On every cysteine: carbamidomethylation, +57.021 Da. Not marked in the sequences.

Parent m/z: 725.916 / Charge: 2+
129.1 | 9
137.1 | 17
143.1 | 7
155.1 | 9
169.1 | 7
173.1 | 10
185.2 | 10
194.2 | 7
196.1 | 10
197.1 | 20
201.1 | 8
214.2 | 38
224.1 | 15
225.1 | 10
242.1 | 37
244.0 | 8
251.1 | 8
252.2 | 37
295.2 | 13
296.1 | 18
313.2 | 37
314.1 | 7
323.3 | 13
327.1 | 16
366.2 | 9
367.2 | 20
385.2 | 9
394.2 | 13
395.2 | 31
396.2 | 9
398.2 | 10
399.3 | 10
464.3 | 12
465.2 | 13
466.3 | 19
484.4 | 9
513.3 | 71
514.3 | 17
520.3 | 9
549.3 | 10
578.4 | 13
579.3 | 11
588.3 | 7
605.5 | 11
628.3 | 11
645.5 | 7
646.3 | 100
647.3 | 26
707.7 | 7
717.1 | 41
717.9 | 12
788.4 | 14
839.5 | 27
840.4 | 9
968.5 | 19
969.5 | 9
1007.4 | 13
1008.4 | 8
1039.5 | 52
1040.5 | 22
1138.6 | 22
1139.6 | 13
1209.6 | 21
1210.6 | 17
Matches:
1. QLAVAEGK(+8.01)PPEAPK(+8.01) (confidence 0.99)
PTMs: a heavy SILAC label on K8 and a heavy SILAC label on K14
Formula: C52[13C]12H107N13[15N]4O20
Monoisotopic mass: 1449.8162 Da
Backbone bonds with an ion: 10 of 13
Protein match: Methionine--tRNA ligase, cytoplasmic (MARS1, P56192)
Position in protein: 882-895
Protein's organism: Homo sapiens
Order not shown by the fragments: Q1-L2, G7-K8, P10-E11
Annotation:
ion	m/z
y1-H2O+	137.1
y1+	155.1
a2+	214.2
b2-H2O+	224.1
b2+	242.1
y2+	252.2
b3-H2O+	295.2
b3-NH3+	296.1
b3+	313.2
y3+	323.3
b4-H2O+	394.2
b4-NH3+	395.2
b4-NH3+ iso1	396.2
b5-H2O+	465.2
b5-NH3+	466.3
y10++	520.3
y5+	549.3
y12++	605.5
y6-H2O+	628.3
y6+	646.3
y6+ iso1	647.3
parent-H2O++	717.1
b8-NH3+	788.4
y8+	839.5
y8+ iso1	840.4
y9+	968.5
y9+ iso1	969.5
y10+	1039.5
y10+ iso1	1040.5
y11+	1138.6
y11+ iso1	1139.6
y12+	1209.6
y12+ iso1	1210.6

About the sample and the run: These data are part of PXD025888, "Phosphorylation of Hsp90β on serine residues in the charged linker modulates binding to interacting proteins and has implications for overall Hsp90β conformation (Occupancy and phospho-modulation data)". Species: Homo sapiens. The instrument used was Orbitrap Fusion. The fragment scans are low resolution (about ±0.5 m/z).